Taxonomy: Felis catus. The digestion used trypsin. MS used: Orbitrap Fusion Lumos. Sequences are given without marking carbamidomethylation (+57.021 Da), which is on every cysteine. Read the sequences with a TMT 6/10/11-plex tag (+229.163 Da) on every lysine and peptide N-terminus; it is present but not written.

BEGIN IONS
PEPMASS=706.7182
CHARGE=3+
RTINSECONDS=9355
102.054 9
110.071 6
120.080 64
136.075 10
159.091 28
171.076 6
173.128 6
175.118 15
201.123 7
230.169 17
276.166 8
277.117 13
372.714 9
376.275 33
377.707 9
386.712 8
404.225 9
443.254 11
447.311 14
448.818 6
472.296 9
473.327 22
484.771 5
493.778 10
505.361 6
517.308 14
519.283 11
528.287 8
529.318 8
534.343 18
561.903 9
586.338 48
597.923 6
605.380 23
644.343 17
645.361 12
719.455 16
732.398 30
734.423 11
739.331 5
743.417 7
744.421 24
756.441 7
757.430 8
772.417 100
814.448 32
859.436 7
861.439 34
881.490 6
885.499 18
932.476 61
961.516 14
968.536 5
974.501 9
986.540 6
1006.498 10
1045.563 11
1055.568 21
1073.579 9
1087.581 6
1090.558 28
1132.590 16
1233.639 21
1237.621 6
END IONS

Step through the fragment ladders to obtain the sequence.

The precursor is at m/z 706.7182, its charge is 3+, and its neutral mass is 2117.133 Da.

Here is the y series, read from the C-terminus and starting from water plus a proton (19.018):
y1 175.118: +156.100 = R
y2 276.166: +101.048 = T
y3 404.225: +128.059 = Q
y4 517.308: +113.083 = L/I
y5 645.361: +128.053 = Q
y6 732.398: +87.037 = S
y7 861.439: +129.041 = E
y8 932.476: +71.037 = A
y9 1045.563: +113.087 = L/I
y10 1132.590: +87.027 = S
y11 1233.639: +101.049 = T
Last y -> MH+ (whole peptide): 884.50 = a stretch that the mass alone does not identify

The b series is read from the N-terminus and starts from a proton (1.007):
b2 472.296: +471.289 = a gap that could be E + L/I, after taking off the terminal +229.16
b3 586.338: +114.042 = N
b4 772.417: +186.079 = W
b5 885.499: +113.082 = L/I
b6 986.540: +101.041 = T
b7 1073.579: +87.039 = S

Combined: (471.289 Da)NWLTSLAESQLQTR. These steps give only the mass of each gap. Any L could be I.

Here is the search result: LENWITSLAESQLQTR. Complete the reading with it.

(tmt)-LE accounts for the 471.289 gap (calc. 471.290).
Peptide mass: 2117.132 Da (calculated).

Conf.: 0.99
Fragment matches: 102.05 imm. E | 159.09 imm. W | 173.13 int(SL-CO) | 175.12 y1 | 201.12 int(SL) | 230.17 cleaved tag | 276.17 y2 | 404.23 y3 | 472.30 b2 | 517.31 y4 | 586.34 b3 | 645.36 y5 | 732.40 y6 | 744.42 a4 | 772.42 b4 | 861.44 y7 | 885.50 b5 | 932.48 y8 | 968.54 b6-H2O | 986.54 b6 | 1045.56 y9 | 1055.57 b7-H2O | 1073.58 b7 | 1132.59 y10 | 1233.64 y11